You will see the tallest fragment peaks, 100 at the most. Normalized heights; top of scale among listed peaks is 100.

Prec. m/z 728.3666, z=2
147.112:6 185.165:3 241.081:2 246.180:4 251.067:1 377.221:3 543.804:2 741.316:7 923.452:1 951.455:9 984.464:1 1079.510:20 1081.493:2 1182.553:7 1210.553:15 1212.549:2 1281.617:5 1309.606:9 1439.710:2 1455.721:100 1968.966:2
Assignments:
precursor	1455.721
b9	1079.510
b10	1210.553
b11	1309.606
b8	951.455
b6	741.316
a10	1182.553
y1	147.112
a11	1281.617
y2	246.180
y3	377.221
y9++	543.804
b2	241.081
a8	923.452
Sequence: (-17.03)-QEESQRPIQMVK
How sure: 99%
Mass error: -0.1 ppm; Intensity explained: 93%; Bonds covered: 7 of 11; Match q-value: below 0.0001; Protein match: EH domain-containing protein 3 (EHD3, Q9NZN3); Protein positions: 399-410; Species: Homo sapiens; Order not fixed by the main ion series: Q1-E2, S4-R6, P7-I8

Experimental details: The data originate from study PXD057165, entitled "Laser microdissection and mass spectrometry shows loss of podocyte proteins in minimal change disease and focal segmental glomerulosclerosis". This sample is of Homo sapiens origin. Recorded for this sample: material: kidney glomeruli (laser-microdissected, FFPE biopsy); clinical group: membranous nephropathy. For digestion, trypsin was used. Instrument = Q Exactive.